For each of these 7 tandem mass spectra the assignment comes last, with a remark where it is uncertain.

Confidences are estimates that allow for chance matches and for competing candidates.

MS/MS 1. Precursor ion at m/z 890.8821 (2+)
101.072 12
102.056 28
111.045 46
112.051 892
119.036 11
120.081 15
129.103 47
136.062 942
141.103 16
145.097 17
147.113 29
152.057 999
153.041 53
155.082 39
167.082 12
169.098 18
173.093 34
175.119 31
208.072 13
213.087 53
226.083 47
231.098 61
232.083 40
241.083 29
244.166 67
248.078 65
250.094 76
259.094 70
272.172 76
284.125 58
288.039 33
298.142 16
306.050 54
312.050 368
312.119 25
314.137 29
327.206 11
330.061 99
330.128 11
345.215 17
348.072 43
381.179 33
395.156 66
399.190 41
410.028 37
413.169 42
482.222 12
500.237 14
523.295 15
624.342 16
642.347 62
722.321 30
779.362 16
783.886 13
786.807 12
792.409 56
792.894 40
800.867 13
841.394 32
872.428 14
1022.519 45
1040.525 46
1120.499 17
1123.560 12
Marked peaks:
y1	147.113
y2	244.166
y3	345.215
y6	642.347
y8	872.428
y10	1040.525
b2	259.094
b3	330.128
y1-H2O	129.103
y3-H2O	327.206
y6-H2O	624.342
y10-H2O	1022.519
y11-H3PO4	1123.560
b2-H2O	241.083
b3-H2O	312.119
b4-H2O	413.169
a1	102.056
a2	231.098
Top candidate: EEATET[Phospho]PAETPAETPK (medium, 70%); EEAT[Phospho]ETPAETPAETPK (very low, 15%); EEATETPAET[Phospho]PAETPK (very low, 5%)
The site of the modification is ambiguous.

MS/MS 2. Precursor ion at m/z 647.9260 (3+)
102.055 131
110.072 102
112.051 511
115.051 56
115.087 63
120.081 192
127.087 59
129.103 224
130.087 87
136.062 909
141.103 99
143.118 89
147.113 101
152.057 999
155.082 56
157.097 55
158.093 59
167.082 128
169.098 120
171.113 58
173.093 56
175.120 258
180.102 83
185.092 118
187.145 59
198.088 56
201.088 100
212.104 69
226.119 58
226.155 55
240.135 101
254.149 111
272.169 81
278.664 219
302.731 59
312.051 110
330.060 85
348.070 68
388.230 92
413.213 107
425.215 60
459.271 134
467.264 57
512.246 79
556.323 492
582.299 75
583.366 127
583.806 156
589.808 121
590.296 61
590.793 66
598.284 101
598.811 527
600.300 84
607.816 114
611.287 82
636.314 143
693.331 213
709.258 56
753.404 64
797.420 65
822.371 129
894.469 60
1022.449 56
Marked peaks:
y1	175.120
y3	425.215
y5	636.314
y6	693.331
y7	822.371
y9	1022.449
y1-NH3	158.093
b7-H3PO4	709.258
imm. E	102.055
Top candidate: SDS[Phospho]KAS[Phospho]AIAEEGPNYSR (low, 40%); S[Phospho]DSKAS[Phospho]AIAEEGPNYSR (very low, 30%); S[Phospho]DS[Phospho]KASAIAEEGPNYSR (very low, 20%)
The site of the modification is ambiguous.

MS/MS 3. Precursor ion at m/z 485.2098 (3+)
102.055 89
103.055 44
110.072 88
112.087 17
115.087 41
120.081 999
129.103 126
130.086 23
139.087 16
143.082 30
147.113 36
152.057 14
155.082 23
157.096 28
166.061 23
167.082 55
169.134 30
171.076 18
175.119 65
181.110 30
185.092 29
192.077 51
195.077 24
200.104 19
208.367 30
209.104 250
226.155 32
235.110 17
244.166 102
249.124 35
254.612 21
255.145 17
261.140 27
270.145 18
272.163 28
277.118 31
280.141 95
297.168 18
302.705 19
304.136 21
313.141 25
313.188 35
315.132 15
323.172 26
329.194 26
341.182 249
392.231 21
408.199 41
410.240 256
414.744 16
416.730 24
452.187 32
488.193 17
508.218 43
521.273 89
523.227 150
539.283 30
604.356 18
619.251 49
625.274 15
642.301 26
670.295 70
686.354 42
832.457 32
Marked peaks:
y1	147.113
y2	244.166
y4	508.218
y4^2	254.612
b2	209.104
b3	280.141
b4	408.199
b5	523.227
b6	670.295
y1-H2O	129.103
y1-NH3	130.086
y2-H2O	226.155
y3-H3PO4	313.188
y3-H3PO4^2	157.096
y4-H3PO4	410.240
y5-H3PO4	539.283
y5-H2O	619.251
y5-H3PO4^2	270.145
y6-H3PO4	686.354
a2	181.110
a6	642.301
int(AQ)	200.104
int(FE-CO)	249.124
int(FE)	277.118
int(AQD)	315.132
int(HAQD)	452.187
imm. E	102.055
imm. H	110.072
imm. F	120.081
Top candidate: AHAQDFFEPS[Phospho]PK (high, 99%)

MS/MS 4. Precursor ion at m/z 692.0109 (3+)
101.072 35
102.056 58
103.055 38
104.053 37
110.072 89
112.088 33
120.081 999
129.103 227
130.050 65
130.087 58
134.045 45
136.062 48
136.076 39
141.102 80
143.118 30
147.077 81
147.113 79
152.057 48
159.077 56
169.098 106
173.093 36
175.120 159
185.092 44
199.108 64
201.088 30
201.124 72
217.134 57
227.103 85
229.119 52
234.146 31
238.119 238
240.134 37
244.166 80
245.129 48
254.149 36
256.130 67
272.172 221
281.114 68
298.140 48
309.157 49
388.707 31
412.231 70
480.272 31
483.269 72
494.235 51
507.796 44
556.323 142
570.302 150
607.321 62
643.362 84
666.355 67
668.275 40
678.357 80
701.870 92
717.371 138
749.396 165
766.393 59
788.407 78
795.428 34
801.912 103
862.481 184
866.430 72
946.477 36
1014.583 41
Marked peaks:
y1	175.120
y2	272.172
y6	668.275
b2	229.119
b4	494.235
b5	607.321
b6	678.357
b7	749.396
b8	862.481
b9^2	480.272
y4-H3PO4	412.231
y5-H3PO4	483.269
y6-H3PO4	570.302
y7-H3PO4	717.371
y8-H3PO4	788.407
y10-H3PO4	946.477
a2	201.124
int(PA-CO)	141.102
int(AS)	159.077
int(PA)	169.098
int(PAS-H2O)	238.119
int(PAS)	256.130
imm. Q	101.072
imm. H	110.072
imm. R-NH3	112.088
imm. F	120.081
Top candidate: DLQHLAALPASAAFSAAS[Phospho]PR (high, 99%)

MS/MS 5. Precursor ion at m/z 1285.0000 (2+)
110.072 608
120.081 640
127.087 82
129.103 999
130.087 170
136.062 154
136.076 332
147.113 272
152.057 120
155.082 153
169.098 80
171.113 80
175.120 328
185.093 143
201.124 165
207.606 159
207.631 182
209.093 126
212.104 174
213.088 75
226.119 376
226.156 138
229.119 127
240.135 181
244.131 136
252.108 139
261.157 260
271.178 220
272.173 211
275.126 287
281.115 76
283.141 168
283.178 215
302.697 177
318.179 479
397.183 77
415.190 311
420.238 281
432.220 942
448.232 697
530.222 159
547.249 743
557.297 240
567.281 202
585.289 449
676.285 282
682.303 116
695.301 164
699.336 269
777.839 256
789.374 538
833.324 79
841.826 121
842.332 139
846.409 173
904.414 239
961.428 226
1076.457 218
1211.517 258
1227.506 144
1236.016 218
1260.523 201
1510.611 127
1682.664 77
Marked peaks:
y1	147.113
y2	261.157
y3	318.179
y4	432.220
y5	547.249
y6	676.285
y7	789.374
y8	904.414
y11	1211.517
b2	155.082
b3	212.104
b5	448.232
b6	585.289
b7	699.336
b8	846.409
b9	961.428
b10	1076.457
y1-H2O	129.103
y1-NH3	130.087
y2-NH3	244.131
y4-NH3	415.190
y5-NH3	530.222
y14-H3PO4	1510.611
b6-H2O	567.281
b7-NH3	682.303
b12-H3PO4	1260.523
b16-H3PO4	1682.664
b16-H3PO4^2	841.826
a2	127.087
a5	420.238
a6	557.297
p-H3PO4^2	1236.016
int(DL-CO)	201.124
int(DL)	229.119
int(HN)	252.108
int(HH)	275.126
imm. H	110.072
imm. F	120.081
imm. Y	136.076
b16-H3PO4^2 iso1	842.332
Top candidate: GPGVHHNFDDS[Phospho]DSGYDLEDNGNK (fairly high, 95%)

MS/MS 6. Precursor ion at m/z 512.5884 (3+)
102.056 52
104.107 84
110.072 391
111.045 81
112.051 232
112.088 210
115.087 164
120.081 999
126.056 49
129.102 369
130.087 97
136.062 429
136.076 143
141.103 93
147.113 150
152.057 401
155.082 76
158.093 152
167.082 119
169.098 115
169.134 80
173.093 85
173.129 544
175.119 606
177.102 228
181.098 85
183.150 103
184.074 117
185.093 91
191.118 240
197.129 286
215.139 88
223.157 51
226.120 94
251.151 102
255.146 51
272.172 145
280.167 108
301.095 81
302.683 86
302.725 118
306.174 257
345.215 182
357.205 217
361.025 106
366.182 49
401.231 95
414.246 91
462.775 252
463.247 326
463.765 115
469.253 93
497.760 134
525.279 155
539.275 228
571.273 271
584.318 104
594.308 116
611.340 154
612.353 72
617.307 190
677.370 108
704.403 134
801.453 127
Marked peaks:
y1	147.113
y3	345.215
y6	704.403
y7	801.453
y7^2	401.231
y11^2	617.307
y1-H2O	129.102
y1-NH3	130.087
imm. Y	136.076
Top candidate: SKSS[Phospho]PAPPPVYPTK (low, 60%); SKS[Phospho]SPAPPPVYPTK (very low, 15%); S[Phospho]KSSPAPPPVYPTK (very low, 10%)
The site of the modification is ambiguous.

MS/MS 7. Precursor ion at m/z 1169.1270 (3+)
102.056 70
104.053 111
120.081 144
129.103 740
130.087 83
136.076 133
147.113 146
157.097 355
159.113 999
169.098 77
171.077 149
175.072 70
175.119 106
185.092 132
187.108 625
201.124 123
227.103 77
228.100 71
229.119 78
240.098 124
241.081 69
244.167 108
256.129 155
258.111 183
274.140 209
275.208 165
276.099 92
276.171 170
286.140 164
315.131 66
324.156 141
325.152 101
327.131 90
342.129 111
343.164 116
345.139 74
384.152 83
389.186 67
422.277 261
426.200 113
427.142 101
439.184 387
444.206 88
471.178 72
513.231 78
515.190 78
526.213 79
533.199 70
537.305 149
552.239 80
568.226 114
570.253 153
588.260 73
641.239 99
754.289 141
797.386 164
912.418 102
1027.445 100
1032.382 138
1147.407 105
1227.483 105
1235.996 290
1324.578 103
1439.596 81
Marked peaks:
y1	147.113
y2	275.208
y3	422.277
y4	537.305
y6	797.386
y7	912.418
y8	1027.445
b2	187.108
b3	274.140
y1-H2O	129.103
y1-NH3	130.087
y11-H3PO4	1324.578
y12-H3PO4	1439.596
y21-H3PO4^2	1235.996
b2-H2O	169.098
b3-H2O	256.129
b4-H2O	343.164
b5-H2O	444.206
b7-H2O	588.260
a2	159.113
int(SP-CO)	157.097
int(SS)	175.072
int(SP)	185.092
int(LS)	201.124
int(PE)	227.103
int(DL)	229.119
int(FK)	276.171
int(PPE)	324.156
int(PED)	342.129
int(SGML)	389.186
int(PPED)	439.184
int(PPEDE)	568.226
imm. E	102.056
imm. M	104.053
imm. F	120.081
imm. Y	136.076
Top candidate: SVSSTSGMLSPPEDEGEYDDLS[Phospho]DDDMEDFKK (fairly high, 90%)

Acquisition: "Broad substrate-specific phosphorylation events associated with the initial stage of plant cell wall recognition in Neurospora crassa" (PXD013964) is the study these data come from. The sample was obtained from Neurospora crassa. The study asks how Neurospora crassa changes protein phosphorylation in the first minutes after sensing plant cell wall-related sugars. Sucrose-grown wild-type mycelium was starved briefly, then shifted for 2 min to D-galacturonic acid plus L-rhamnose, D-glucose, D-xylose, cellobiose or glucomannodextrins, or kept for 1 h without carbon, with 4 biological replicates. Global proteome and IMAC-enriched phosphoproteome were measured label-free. Protease: trypsin. Acquisition instrument: Q Exactive.